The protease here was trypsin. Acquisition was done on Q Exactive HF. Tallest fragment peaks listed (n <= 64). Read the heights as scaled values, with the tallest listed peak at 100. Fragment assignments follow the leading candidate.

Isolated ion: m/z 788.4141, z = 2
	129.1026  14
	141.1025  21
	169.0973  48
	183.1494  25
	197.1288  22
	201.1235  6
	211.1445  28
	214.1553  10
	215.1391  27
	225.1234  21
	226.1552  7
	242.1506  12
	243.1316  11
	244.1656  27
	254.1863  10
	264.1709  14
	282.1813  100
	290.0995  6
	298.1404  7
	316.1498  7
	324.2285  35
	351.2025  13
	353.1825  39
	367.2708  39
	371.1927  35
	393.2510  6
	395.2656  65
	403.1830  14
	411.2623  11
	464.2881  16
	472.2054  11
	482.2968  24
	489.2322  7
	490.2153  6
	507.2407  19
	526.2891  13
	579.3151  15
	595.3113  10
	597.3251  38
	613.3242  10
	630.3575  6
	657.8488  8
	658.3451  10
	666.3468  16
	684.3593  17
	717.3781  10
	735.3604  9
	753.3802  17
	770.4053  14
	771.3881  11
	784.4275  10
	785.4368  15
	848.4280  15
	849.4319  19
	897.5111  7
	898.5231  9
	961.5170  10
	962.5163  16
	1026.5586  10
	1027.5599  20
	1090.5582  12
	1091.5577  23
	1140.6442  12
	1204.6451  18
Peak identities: y1-18 129.10, a2 215.14, b2-18 225.12, y2-18 226.16, b2 243.13, y2 244.17, b3-18 353.18, b3 371.19, b5-18 595.31, b5 613.32, y6 630.36, y12-17(2+) 657.85, y12-17(2+) isotope 658.35, y12(2+) 666.35, y8-64 784.43, y8-64 isotope 785.44, y8 848.43, y8 isotope 849.43, y9-64 897.51, y9 961.52, y9 isotope 962.52, y10-64 1026.56, y10-64 isotope 1027.56, y10 1090.56, y10 isotope 1091.56
Ranking: {"EIQIEIAM[Oxidation]NSGKPK isolated at M+2": "99%"}
Modifications: oxidation on M8
Calculated mass: 1572.8181 Da
Backbone bonds with an ion: 7 of 13
Order taken from the database: E1-I2, A7-M8, N9-K12, P13-K14